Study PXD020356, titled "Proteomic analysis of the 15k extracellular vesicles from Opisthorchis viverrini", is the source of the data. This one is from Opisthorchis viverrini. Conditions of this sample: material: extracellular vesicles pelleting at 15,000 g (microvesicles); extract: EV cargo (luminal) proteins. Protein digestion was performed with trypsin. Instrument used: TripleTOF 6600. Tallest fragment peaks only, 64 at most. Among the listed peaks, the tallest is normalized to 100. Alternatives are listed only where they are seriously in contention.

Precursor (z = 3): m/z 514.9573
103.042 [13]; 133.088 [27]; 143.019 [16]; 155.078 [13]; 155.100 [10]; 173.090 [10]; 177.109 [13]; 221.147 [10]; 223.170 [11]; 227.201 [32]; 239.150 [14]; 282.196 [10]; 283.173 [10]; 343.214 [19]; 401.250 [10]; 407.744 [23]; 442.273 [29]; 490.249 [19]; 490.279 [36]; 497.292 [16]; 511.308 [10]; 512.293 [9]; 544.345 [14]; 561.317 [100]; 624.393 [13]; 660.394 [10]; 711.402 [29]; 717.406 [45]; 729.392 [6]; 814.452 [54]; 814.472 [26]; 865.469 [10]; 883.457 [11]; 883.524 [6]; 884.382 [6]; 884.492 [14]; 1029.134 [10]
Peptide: QSLLSLSPGVAFAPR - very strong, 99%
Error: -4.2 ppm
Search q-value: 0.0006
Organism: Opisthorchis viverrini
Precursor neutral mass: 1541.850 Da
Order not fixed by the main ion series: Q1-L4, S5-S7, A13-R15
Peak assignments:
103.042 [13] ?; 133.088 [27] ?; 143.019 [16] ?; 155.078 [13] ?; 155.100 [10] ?; 173.090 [10] ?; 177.109 [13] ?; 221.147 [10] ?; 223.170 [11] ?; 227.201 [32] ?; 239.150 [14] ?; 282.196 [10] ?; 283.173 [10] ?; 343.214 [19] y(3); 401.250 [10] ?; 407.744 [23] ?; 442.273 [29] b(4); 490.249 [19] ?; 490.279 [36] y(4); 497.292 [16] ?; 511.308 [10] ?; 512.293 [9] ?; 544.345 [14] ?; 561.317 [100] y(5); 624.393 [13] ?; 660.394 [10] y(6); 711.402 [29] b(7)-H2O; 717.406 [45] y(7); 729.392 [6] ?; 814.452 [54] y(8); 814.472 [26] ?; 865.469 [10] b(9)-H2O; 883.457 [11] ?; 883.524 [6] ?; 884.382 [6] ?; 884.492 [14] ?; 1029.134 [10] ?